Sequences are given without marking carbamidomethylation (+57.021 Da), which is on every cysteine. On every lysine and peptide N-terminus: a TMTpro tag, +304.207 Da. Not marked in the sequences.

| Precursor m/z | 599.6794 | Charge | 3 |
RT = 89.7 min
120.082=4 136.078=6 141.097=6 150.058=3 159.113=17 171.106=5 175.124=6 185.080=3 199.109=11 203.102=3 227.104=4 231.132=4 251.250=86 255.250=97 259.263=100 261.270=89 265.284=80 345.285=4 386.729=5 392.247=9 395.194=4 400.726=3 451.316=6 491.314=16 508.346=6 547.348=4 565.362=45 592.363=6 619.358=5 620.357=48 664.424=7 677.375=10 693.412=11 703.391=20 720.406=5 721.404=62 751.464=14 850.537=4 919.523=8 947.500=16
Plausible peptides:
* SVETPEVSVGGK [secure]
Chemical formula: C66[13C]14H135N15[15N]4O26
Calculated mass: 1796.0177 Da
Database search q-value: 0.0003
Measured neutral mass: 1796.016 Da
Cleavage: one end was not made by the enzyme
Order not fixed by the main ion series: P5-E6
Explained peaks:
- b1, 392.25
- y1, 451.32
- b2, 491.31
- y2, 508.35
- y3-H2O, 547.35
- y3, 565.36
- a3, 592.36
- b3, 620.36
- y4, 664.42
- a4, 693.41
- y11++, 703.39
- b4, 721.40
- y5, 751.46
- y6, 850.54
- b6, 947.50

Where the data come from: The sample comes from Cricetulus griseus. Recorded for this sample: run type: fraction series; strain: CHO-K1 GS; material: cells; extract: tryptic peptides, high pH reversed-phase fraction; fraction: fraction 2. enzyme=trypsin. MS used: timsTOF Pro.